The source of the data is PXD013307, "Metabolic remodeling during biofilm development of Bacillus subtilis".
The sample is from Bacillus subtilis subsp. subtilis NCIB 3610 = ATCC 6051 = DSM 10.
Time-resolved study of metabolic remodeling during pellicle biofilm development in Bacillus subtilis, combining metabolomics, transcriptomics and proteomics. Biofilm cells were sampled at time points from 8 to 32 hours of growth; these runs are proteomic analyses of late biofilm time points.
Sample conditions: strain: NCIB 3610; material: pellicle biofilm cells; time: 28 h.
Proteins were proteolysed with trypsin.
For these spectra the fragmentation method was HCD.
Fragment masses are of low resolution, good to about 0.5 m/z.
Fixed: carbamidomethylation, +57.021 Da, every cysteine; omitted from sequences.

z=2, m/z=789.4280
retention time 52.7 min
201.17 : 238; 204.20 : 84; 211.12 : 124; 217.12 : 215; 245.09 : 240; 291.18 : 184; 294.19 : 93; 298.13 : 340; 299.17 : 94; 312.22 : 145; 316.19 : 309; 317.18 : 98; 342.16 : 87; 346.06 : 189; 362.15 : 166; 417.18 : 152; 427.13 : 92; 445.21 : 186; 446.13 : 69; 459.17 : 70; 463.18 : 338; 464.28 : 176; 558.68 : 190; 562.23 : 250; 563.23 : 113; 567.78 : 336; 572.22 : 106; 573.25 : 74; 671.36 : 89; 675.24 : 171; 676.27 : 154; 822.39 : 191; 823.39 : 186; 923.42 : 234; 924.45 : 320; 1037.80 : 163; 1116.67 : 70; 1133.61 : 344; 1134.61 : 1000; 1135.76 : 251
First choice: VTDEPLTFLVTASGK (99%)
Mods: none | Calculated monoisotopic mass: 1576.8348 Da | Mass error: +4.2 ppm | Matched intensity: 48% | Cleavages seen: 11 of 14 | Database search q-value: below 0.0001 | From protein: Methylthioribulose-1-phosphate dehydratase (mtnB, O31668) | Position in protein: 35-49 | Precursor neutral mass: 1576.841 Da | Residues the ladder does not order: V1-T2, P5-L6, G14-K15
What each peak is:
201.17 : 238 <b2>; 204.20 : 84 <y2>; 211.12 : 124 <n/a>; 217.12 : 215 <n/a>; 245.09 : 240 <n/a>; 291.18 : 184 <y3>; 294.19 : 93 <n/a>; 298.13 : 340 <b3-H2O>; 299.17 : 94 <n/a>; 312.22 : 145 <n/a>; 316.19 : 309 <b3>; 317.18 : 98 <n/a>; 342.16 : 87 <n/a>; 346.06 : 189 <n/a>; 362.15 : 166 <y4>; 417.18 : 152 <a4>; 427.13 : 92 <b4-H2O>; 445.21 : 186 <b4>; 446.13 : 69 <n/a>; 459.17 : 70 <n/a>; 463.18 : 338 <y5>; 464.28 : 176 <n/a>; 558.68 : 190 <n/a>; 562.23 : 250 <y6>; 563.23 : 113 <y6 isotope>; 567.78 : 336 <y11++>; 572.22 : 106 <n/a>; 573.25 : 74 <n/a>; 671.36 : 89 <n/a>; 675.24 : 171 <y7>; 676.27 : 154 <n/a>; 822.39 : 191 <y8>; 823.39 : 186 <n/a>; 923.42 : 234 <y9>; 924.45 : 320 <n/a>; 1037.80 : 163 <n/a>; 1116.67 : 70 <y11-NH3>; 1133.61 : 344 <y11>; 1134.61 : 1000 <n/a>; 1135.76 : 251 <n/a>